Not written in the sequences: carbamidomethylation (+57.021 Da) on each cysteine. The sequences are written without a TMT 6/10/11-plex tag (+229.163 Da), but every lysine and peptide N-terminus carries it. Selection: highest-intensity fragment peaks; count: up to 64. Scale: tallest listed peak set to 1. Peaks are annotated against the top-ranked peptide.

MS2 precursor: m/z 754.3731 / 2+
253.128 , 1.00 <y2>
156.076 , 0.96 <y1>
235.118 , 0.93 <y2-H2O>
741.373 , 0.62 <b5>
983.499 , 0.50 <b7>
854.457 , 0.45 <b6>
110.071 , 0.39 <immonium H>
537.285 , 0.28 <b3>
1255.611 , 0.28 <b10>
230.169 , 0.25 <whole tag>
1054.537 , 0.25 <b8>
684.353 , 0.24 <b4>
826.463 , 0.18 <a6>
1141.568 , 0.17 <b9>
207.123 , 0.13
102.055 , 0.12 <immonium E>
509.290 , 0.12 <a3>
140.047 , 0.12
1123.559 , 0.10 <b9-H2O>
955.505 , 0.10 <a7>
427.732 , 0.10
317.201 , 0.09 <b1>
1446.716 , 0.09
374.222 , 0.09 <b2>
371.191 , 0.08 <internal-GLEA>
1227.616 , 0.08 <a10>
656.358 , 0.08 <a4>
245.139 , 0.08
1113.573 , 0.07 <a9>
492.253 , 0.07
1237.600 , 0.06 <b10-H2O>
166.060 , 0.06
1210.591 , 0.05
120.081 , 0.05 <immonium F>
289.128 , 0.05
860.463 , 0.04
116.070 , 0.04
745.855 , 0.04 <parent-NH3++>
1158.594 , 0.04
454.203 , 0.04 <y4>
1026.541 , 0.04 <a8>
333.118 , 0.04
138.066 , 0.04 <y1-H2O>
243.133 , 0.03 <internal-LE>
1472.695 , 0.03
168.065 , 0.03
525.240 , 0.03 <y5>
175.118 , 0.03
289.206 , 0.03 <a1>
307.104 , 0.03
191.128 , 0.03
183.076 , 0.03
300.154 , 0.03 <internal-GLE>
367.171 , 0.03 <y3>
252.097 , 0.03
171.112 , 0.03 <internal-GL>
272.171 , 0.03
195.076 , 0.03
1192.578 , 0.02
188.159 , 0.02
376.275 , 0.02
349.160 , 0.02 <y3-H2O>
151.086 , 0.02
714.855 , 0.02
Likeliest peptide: SGYFGLEASNPH
Confidence: 99%
Modified residues: only the fixed ones; Formula: C65[13C]4H99N16[15N]O21; Calculated monoisotopic mass: 1506.7306 Da; Intensity explained: 86%; Backbone bonds with an ion: 11 of 11; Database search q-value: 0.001; Species: Nematostella vectensis; Specificity: one end was not made by the enzyme; Order not fixed by the main ion series: none

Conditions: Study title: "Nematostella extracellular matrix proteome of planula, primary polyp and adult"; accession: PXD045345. The sample under study is from Nematostella vectensis. Recorded for this sample: material: decellularized mesoglea (extracellular matrix). Proteins were cut into peptides with trypsin. Mass spectrometer used: Q Exactive.